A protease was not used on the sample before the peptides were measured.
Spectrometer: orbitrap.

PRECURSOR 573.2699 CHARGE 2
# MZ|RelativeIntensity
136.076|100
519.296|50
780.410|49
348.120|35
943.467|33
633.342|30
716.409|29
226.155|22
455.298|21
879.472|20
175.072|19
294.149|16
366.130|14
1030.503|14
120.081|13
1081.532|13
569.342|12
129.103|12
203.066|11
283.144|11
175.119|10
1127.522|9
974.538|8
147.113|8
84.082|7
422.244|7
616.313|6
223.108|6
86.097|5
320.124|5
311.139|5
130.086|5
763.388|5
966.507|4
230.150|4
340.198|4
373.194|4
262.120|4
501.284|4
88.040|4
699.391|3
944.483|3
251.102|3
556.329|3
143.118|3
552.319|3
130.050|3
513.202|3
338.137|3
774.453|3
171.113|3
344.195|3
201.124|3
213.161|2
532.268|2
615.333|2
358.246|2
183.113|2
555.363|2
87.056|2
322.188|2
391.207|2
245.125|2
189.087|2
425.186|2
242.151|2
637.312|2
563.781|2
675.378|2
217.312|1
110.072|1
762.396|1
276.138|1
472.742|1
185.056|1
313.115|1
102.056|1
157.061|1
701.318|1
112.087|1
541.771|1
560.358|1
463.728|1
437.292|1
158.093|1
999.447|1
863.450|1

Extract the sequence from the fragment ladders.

The neutral mass calculated from the precursor m/z 573.2699 and charge 2+ is 1144.525 Da.

Reading from the C-terminal end, the y series starts at water plus a proton (19.018):
y1 147.113: +128.095 = K
y2 294.149: +147.036 = M(+15.99)
y3 422.244: +128.095 = K
y4 519.296: +97.052 = P
y5 633.342: +114.046 = N
y6 780.410: +147.068 = F
y7 943.467: +163.057 = Y
y8 1030.503: +87.036 = S
Gap from the last y ion to MH+: 115.03 = D

b ladder (N-terminus first), start = proton (1.007):
b2 203.066: +202.059 = possibly A + M, or C + V, or D + S (order not shown)
b3 366.130: +163.064 = Y
b4 513.202: +147.072 = F

With a calculated mass of 1144.522 Da, DSYFNPKM[+15.9949]K is the matched peptide.

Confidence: 0.99
Marked peaks: 84.082 -> Imm-K-NH3, 87.056 -> Imm-N, 88.040 -> a_1, 120.081 -> Imm-F, 129.103 -> y_1-H2O, 130.086 -> y_1-NH3, 136.076 -> Imm-Y, 147.113 -> y_1, 175.072 -> a_2, 185.056 -> b_2-H2O, 203.066 -> b_2, 223.108 -> internal-SY-CO, 226.155 -> internal-PK, 230.150 -> y_2-CH4SO, 251.102 -> internal-SY, 262.120 -> internal-FN, 276.138 -> y_2-H2O, 283.144 -> internal-YF-CO, 294.149 -> y_2, 311.139 -> internal-YF, 338.137 -> a_3, 340.198 -> internal-NPK, 348.120 -> b_3-H2O, 358.246 -> y_3-CH4SO, 366.130 -> b_3, 373.194 -> internal-PKM[+15.9949], 422.244 -> y_3, 455.298 -> y_4-CH4SO, 463.728 -> y_7-NH3^2, 501.284 -> y_4-H2O, 513.202 -> b_4, 519.296 -> y_4, 569.342 -> y_5-CH4SO, 616.313 -> y_5-NH3, 633.342 -> y_5, 716.409 -> y_6-CH4SO, 763.388 -> y_6-NH3, 780.410 -> y_6, 879.472 -> y_7-CH4SO, 943.467 -> y_7, 966.507 -> y_8-CH4SO, 1030.503 -> y_8